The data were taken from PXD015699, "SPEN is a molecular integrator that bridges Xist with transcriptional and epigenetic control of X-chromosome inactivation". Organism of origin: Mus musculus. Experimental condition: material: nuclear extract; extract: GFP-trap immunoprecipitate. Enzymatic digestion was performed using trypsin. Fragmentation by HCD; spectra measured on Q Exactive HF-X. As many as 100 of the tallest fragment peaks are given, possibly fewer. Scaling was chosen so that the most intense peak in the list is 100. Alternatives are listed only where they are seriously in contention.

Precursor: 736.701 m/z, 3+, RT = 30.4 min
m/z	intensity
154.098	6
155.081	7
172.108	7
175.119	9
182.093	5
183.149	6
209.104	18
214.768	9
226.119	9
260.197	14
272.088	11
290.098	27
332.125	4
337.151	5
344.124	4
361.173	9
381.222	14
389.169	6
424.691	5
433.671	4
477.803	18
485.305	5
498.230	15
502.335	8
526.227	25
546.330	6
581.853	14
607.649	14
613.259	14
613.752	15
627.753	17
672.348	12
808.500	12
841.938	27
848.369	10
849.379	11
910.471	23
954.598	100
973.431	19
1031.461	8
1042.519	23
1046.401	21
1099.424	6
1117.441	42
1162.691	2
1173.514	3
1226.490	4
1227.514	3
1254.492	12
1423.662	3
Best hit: SSDVHSSGSSDAHPLLENKLK, 0.90
Mods: none | Formula: C92H150N28O35 | Monoisotopic mass: 2207.0818 Da | Bonds covered: 9 of 20 | Protein: Isoform 3 of U2 snRNP-associated SURP motif-containing protein (U2surp, Q6NV83-3) | Residues: 18-38 | Organism: Mus musculus | Stretches of unproven order: S1-D3, S7-D11, P14-E17, N18-K19, L20-K21
Fragment annotation:
AH internal	209.104
y2	260.197
b3-H2O	272.088
b3	290.098
a4	361.173
b4	389.169
y8²⁺	477.803
y4-NH3	485.305
a5	498.230
y4	502.335
b5	526.227
y9²⁺	546.330
y10²⁺	581.853
b6	613.259
b13²⁺	627.753
y16²⁺	841.938
y17²⁺	910.471
y8	954.598
b11	1046.401
b12-H2O	1099.424
b12	1117.441
y10	1162.691
b13	1254.492